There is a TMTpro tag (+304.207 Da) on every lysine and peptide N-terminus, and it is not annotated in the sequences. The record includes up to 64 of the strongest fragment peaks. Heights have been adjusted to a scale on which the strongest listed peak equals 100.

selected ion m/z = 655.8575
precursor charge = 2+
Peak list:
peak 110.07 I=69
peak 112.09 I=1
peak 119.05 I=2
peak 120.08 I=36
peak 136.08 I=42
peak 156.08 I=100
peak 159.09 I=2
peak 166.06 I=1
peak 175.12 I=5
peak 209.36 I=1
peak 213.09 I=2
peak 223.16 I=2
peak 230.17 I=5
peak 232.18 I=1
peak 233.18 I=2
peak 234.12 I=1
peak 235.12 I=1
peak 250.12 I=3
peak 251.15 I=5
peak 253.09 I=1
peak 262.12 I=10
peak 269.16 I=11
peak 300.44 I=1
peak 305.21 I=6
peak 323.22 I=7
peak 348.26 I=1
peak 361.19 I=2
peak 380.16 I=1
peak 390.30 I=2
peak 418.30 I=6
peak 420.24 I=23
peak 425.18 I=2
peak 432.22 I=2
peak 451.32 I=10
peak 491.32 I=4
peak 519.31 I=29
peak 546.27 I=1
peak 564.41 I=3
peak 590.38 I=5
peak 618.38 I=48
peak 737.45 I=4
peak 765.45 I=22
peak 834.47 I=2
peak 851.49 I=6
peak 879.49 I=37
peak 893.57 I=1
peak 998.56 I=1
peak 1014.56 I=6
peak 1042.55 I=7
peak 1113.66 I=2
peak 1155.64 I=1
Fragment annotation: 156.08: y1 +H; 269.16: y2 +L; 432.22: y3 +Y; 546.27: y4 +N; 420.24: b1 +D; 519.31: b2 +V; 618.38: b3 +V; 765.45: b4 +F; 879.49: b5 +N; 1042.55: b6 +Y; 1155.64: b7 +L; 251.15: y2-H2O; 491.32: a2; 590.38: a3; 737.45: a4; 851.49: a5; 1014.56: a6; 234.12: int(FN-CO); 262.12: int(FN); 361.19: int(VFN); 425.18: int(FNY); 110.07: imm H; 120.08: imm F; 136.08: imm Y; 305.21: tag ion
Matches:
1) DVVFNYLH	99%
Mass error: +1.0 ppm | Bond coverage: 7 of 7 | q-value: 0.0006 | Protein match: Cytochrome b-c1 complex subunit 1, mitochondrial (UQCRC1, P31930) | Location: 181-188 | Organism: Homo sapiens | Cleavage: one end was not made by the enzyme | Stretches of unproven order: none

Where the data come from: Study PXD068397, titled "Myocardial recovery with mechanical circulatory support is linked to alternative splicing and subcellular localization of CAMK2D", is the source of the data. Sample species: Homo sapiens. The sample was digested using trypsin. The measurements were made on Q Exactive HF-X. The peak lists were processed by MaxQuant, which moves fragments of known charge to their 1+ m/z.